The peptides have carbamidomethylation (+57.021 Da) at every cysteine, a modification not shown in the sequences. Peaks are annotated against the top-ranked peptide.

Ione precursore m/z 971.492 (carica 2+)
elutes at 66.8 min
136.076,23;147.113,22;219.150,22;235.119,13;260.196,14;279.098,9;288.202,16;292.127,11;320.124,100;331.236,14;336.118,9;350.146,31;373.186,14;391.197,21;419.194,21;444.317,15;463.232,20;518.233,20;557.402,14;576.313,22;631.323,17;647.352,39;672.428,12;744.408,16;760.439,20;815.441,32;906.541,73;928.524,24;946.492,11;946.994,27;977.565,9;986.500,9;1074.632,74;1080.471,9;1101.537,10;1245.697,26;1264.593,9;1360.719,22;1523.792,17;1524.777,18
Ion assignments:
* 147.113 = y(1)+
* 260.196 = y(2)+
* 331.236 = y(3)+
* 444.317 = y(4)+
* 557.402 = y(5)+
* 672.428 = y(6)+
* 906.541 = y(8)+
* 1074.632 = y(10)+
* 1245.697 = y(12)+
* 1360.719 = y(13)+
* 1523.792 = y(14)+
* 320.124 = b(3)+
* 419.194 = b(4)+
* 292.127 = a(3)+
* 391.197 = a(4)+
* 235.119 = int(PH)
* 279.098 = int(YD)
* 336.118 = int(YDG)
* 350.146 = int(PHD)
* 463.232 = int(PHDI)
* 518.233 = int(PAPHD)
* 576.313 = int(PHDIL)
* 631.323 = int(PAPHDI)
* 647.352 = int(PHDILA)
* 136.076 = Imm-Y
Shortlist:
* GDFVYDGNPAPHDILAIK (0.99)
Intensity explained: 73%

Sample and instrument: The biological material was derived from Hyphomicrobium sp. MC8b. Conditions of this sample: strain: MC8b; material: cells; medium: mineral minimal medium; time: exponential phase; genome: PRJEB40967. Enzyme used for proteolysis: trypsin. Data acquired on Q Exactive HF.